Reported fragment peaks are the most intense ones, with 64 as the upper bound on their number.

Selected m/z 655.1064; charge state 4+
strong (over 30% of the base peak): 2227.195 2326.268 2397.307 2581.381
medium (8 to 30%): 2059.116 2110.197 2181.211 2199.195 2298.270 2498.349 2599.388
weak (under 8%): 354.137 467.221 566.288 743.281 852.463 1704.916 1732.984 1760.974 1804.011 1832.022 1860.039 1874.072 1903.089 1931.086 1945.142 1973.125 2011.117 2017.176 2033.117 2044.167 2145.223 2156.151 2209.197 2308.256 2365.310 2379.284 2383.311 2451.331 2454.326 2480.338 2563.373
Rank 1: TDHLVKTHTRVSVQRTQAPAVATT
Assignment confidence: probable
Modifications: none
Monoisotopic mass: 2616.4096 Da
Matched intensity: 71%
Backbone bonds with an ion: 10 of 23
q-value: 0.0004
Protein: Small ribosomal subunit protein uS5 (RPS2, P15880)
Position in protein: 270-293
Precursor neutral mass: 2616.396 Da
Order not fixed by the main ion series: T1-H3, K6-T16, Q17-A18
Matched peaks: 354.14 = b3 | 467.22 = b4 | 566.29 = b5 | 1832.02 = a16 | 1860.04 = b16 | 2059.12 = b18 | 2156.15 = b19 | 2199.20 = a20 | 2209.20 = b20-H2O | 2227.20 = b20 | 2298.27 = a21 | 2308.26 = b21-H2O | 2326.27 = b21 | 2379.28 = b22-H2O | 2383.31 = y22-H2O | 2397.31 = b22 | 2480.34 = b23-H2O | 2498.35 = b23

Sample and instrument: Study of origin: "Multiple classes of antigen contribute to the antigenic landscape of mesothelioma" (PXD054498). Origin (species): Homo sapiens. Pleural effusion cells lysed; HLA class I complexes immunoprecipitated with W6/32 on Protein A resin, eluted with 10% acetic acid, filtered through a 5 kDa cutoff; Evosep One Whisper 20 SPD, timsTOF Pro 2 DDA with iRT peptides. Conditions of this sample: material: pleural effusion cells; clinical group: epithelioid malignant pleural mesothelioma; extract: HLA class I peptides (W6/32 immunoprecipitation). Prep note: protease digestion skipped. Acquisition was done on Bruker Daltonics timsTOF series.